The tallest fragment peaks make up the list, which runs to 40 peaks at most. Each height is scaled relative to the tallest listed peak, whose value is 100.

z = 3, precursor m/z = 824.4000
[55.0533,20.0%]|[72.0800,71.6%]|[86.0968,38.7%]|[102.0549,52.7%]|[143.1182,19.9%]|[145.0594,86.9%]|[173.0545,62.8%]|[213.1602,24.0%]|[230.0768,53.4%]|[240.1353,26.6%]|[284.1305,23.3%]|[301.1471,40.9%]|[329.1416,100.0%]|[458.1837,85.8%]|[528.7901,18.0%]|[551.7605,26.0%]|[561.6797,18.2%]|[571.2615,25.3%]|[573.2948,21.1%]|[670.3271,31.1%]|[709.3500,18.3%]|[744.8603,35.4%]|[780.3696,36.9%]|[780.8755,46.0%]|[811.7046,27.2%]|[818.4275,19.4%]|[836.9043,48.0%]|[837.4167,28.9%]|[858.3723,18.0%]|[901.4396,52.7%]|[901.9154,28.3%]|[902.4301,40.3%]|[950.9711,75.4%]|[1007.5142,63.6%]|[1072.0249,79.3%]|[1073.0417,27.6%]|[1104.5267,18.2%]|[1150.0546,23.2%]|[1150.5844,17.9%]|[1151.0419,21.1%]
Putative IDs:
* (+43.01)-EGVELVELAASLDRDEEGVGQGR - 90%
Elemental formula: C101H167N31O41; Monoisotopic mass: 2470.1936 Da; Precursor error: -6.2 ppm; Explained intensity: 75%; Bonds covered: 11 of 22; From protein: Adhesin (znuA, I3R775); Organism: Haloferax mediterranei; Observed mass: 2470.178 Da
Assigned peaks: [(551.76, "y10^2"), (709.35, "y13^2"), (744.86, "y14^2"), (780.37, "y15^2"), (836.90, "y16^2"), (901.44, "y17^2"), (950.97, "y18^2"), (1007.51, "y19^2"), (1072.02, "y20^2"), (1150.05, "y22^2"), (173.05, "b1"), (230.08, "b2"), (329.14, "b3"), (458.18, "b4"), (571.26, "b5"), (670.33, "b6"), (145.06, "a1"), (301.15, "a3"), (213.16, "int(LV)"), (72.08, "imm V"), (86.10, "imm L/I"), (102.05, "imm E"), (780.88, "y15^2 isotope")]

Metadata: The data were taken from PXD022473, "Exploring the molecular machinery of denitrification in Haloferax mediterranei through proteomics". The specimen is from Haloferax mediterranei ATCC 33500. Sample conditions: strain: R-4 (ATCC 33500); material: membrane fraction (detergent micelles); genotype: wild type; treatment: anaerobic with 50 mM nitrate (denitrifying); time: 6 days anaerobic incubation; medium: 20% salt water with 0.5% yeast extract; extract: Triton X-100 solubilised membrane proteins; method: reversed-phase peptide LC, positive ESI QTOF, Auto MS/MS. enzyme=trypsin. Note that fragmentation was by CID.